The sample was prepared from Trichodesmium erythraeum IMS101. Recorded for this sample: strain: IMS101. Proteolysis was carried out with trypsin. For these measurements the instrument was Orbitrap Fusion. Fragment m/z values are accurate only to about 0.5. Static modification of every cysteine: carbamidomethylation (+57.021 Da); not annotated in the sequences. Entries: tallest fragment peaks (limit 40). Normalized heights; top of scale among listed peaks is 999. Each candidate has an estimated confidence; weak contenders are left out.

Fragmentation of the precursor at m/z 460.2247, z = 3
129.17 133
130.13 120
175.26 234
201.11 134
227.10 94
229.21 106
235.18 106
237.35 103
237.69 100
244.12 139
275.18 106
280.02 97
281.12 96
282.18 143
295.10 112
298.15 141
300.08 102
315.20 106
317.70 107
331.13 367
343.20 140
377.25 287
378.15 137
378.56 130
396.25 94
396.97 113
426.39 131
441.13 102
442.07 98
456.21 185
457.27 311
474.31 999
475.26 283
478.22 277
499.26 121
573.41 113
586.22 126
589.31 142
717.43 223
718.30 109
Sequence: FSQDLAQDPTTR 99%
Chemical formula: C58H91N17O22 | Calculated mass: 1377.6525 Da | Precursor error: -0.1 ppm | Explained intensity: 45% | Cleavages seen: 7 of 11 | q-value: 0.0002 | Taxon: Trichodesmium erythraeum | Precursor neutral mass: 1377.652 Da | Order not shown by the fragments: F1-S2, Q3-D4, L5-A6
Peak identities: 175.26 = y1+, 235.18 = b2+, 237.69 = y4++, 377.25 = y3+, 457.27 = y4-NH3+, 474.31 = y4+, 475.26 = y4+ M+1, 478.22 = b4+, 589.31 = y5+, 717.43 = y6+, 718.30 = y6+ M+1